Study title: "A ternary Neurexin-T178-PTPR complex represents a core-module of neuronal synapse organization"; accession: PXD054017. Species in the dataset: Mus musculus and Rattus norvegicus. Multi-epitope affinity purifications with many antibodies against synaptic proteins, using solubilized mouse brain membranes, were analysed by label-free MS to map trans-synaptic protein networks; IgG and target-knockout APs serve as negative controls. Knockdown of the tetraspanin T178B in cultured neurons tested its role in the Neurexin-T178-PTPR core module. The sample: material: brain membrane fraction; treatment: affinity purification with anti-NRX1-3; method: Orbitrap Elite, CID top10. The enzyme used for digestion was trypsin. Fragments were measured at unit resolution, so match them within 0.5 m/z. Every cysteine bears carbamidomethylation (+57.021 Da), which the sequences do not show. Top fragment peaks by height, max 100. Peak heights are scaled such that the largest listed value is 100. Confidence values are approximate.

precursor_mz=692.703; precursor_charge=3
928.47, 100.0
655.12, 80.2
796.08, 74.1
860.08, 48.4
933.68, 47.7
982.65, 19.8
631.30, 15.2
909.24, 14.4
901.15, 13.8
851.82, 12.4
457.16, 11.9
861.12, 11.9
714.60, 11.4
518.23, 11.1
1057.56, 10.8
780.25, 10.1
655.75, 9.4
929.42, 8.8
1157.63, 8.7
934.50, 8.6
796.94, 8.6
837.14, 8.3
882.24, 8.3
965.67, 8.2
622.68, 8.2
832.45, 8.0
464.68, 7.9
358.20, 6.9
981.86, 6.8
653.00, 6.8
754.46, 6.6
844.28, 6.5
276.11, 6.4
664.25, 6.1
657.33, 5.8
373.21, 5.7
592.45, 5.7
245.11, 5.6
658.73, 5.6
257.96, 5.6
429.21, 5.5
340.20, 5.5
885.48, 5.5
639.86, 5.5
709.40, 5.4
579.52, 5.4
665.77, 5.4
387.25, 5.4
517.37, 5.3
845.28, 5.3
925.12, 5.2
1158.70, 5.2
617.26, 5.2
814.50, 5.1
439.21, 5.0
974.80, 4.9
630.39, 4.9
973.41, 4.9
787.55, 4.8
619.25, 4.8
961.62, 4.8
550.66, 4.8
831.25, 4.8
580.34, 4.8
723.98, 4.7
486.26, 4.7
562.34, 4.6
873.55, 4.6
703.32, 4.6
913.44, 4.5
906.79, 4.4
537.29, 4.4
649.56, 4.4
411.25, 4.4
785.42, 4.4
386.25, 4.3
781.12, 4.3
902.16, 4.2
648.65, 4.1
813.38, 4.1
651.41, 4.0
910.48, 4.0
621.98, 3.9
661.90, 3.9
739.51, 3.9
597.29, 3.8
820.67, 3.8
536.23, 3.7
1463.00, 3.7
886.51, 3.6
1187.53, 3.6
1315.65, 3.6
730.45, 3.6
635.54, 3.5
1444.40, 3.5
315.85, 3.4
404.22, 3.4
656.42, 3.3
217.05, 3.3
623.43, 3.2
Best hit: IPFKYNRPVEEWLQEK, 0.99
PTMs: none | Calculated mass: 2075.0840 Da | Explained intensity: 42% | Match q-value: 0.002 | Observed mass: 2075.087 Da | Residues the ladder does not order: P8-E10
Identified fragments:
* 276.11 = y2
* 404.22 = y3
* 517.37 = y4
* 703.32 = y5
* 832.45 = y6
* 1157.63 = y9
* 579.52 = y9^2
* 657.33 = y10^2
* 714.60 = y11^2
* 796.08 = y12^2
* 860.08 = y13^2
* 933.68 = y14^2
* 655.12 = y15^3
* 358.20 = b3
* 486.26 = b4
* 780.25 = b12^2
* 837.14 = b13^2
* 901.15 = b14^2
* 965.67 = b15^2
* 340.20 = b3-H2O
* 631.30 = b5-H2O
* 622.68 = b10^2 or y14^3
* 1158.70 = y9 13C